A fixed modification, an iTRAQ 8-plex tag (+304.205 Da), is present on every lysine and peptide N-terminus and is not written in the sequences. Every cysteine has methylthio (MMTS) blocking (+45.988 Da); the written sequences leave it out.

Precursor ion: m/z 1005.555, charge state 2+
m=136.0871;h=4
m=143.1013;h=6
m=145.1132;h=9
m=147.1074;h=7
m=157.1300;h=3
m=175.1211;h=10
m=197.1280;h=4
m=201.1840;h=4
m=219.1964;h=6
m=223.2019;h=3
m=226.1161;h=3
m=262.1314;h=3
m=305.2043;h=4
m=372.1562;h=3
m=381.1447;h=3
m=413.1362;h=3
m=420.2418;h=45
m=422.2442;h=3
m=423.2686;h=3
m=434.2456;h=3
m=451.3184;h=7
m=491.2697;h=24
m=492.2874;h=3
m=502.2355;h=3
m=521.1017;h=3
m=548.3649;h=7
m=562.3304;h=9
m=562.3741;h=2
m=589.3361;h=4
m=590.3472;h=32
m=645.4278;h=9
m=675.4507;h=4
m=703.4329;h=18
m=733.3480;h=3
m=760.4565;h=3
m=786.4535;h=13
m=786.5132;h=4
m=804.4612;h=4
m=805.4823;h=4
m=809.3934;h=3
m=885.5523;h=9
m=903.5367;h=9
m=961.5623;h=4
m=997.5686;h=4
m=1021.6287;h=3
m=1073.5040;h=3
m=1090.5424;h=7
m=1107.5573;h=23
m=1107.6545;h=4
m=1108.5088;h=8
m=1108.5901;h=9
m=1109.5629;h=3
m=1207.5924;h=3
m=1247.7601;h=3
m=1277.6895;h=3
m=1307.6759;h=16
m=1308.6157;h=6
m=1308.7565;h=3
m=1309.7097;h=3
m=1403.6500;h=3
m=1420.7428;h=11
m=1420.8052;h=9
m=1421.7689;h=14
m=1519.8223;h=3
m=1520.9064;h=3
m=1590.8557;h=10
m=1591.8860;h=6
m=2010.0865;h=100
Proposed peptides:
1) DAVITVPVFFNQAER - 0.99
Explained intensity: 59%
Backbone bonds with an ion: 7 of 14
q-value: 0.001
Species: Homo sapiens
Order taken from the database: P7-E14
Assignments: y1 at 175.1211; y9 at 1107.5573; y11 at 1307.6759; y12 at 1420.7428; y13 at 1519.8223; y14 at 1590.8557; b1 at 420.2418; b2 at 491.2697; b3 at 590.3472; b4 at 703.4329; b5 at 804.4612; b6 at 903.5367; y9-NH3 at 1090.5424; b5-H2O at 786.4535; b6-H2O at 885.5523; precursor at 2010.0865; VP internal at 197.1280

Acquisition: Organism of origin: Homo sapiens. Experimental condition: strain: Calu-3; material: cells. Enzyme used for proteolysis: trypsin. Tandem mass spectra were obtained on TripleTOF 5600.